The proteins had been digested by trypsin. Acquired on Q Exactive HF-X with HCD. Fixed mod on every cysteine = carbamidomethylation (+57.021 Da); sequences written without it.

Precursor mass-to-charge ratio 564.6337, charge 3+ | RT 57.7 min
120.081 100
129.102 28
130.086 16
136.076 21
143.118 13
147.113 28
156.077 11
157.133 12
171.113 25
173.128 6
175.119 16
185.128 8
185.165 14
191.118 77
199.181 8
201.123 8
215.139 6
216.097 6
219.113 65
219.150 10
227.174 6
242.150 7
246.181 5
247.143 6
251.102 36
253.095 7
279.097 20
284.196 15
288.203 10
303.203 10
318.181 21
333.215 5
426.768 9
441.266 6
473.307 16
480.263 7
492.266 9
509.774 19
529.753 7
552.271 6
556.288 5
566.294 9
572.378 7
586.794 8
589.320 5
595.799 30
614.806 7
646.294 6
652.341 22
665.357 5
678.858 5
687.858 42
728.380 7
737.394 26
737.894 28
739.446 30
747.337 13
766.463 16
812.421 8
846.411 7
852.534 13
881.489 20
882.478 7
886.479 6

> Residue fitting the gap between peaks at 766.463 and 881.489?
Observed 115.026, residue mass 115.027, matched to asparagine (N) with deamidation.

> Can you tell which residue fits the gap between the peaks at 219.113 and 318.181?
The spacing of 99.068 matches valine (V), whose residue mass is 99.068.

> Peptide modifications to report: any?
Yes. Reportable: deamidation on N9.

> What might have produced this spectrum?
AFVAIGDHN(deam)GHVGLGVK
Match probability: 0.99
Runners-up: -

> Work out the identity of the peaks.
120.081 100 imm. F
129.102 28 y1-H2O
130.086 16 y1-NH3
136.076 21 ?
143.118 13 internal VA-CO
147.113 28 y1
156.077 11 ?
157.133 12 internal AI-CO
171.113 25 internal VA
173.128 6 ?
175.119 16 ?
185.128 8 internal AI
185.165 14 ?
191.118 77 a2
199.181 8 ?
201.123 8 ?
215.139 6 ?
216.097 6 ?
219.113 65 b2
219.150 10 internal FV-CO
227.174 6 ?
242.150 7 internal AIG
246.181 5 y2
247.143 6 internal FV
251.102 36 ?
253.095 7 internal DH
279.097 20 ?
284.196 15 internal VAI
288.203 10 ?
303.203 10 y3
318.181 21 b3
333.215 5 ?
426.768 9 ?
441.266 6 ?
473.307 16 y5
480.263 7 ?
492.266 9 ?
509.774 19 y10++
529.753 7 ?
552.271 6 ?
556.288 5 ?
566.294 9 ?
572.378 7 y6
586.794 8 y12-H2O++
589.320 5 ?
595.799 30 y12++
614.806 7 ?
646.294 6 ?
652.341 22 y13++
665.357 5 ?
678.858 5 y14-H2O++
687.858 42 y14++
728.380 7 ?
737.394 26 y15++
737.894 28 y15++ iso1
739.446 30 ?
747.337 13 ?
766.463 16 y8
812.421 8 ?
846.411 7 ?
852.534 13 ?
881.489 20 y9
882.478 7 ?
886.479 6 ?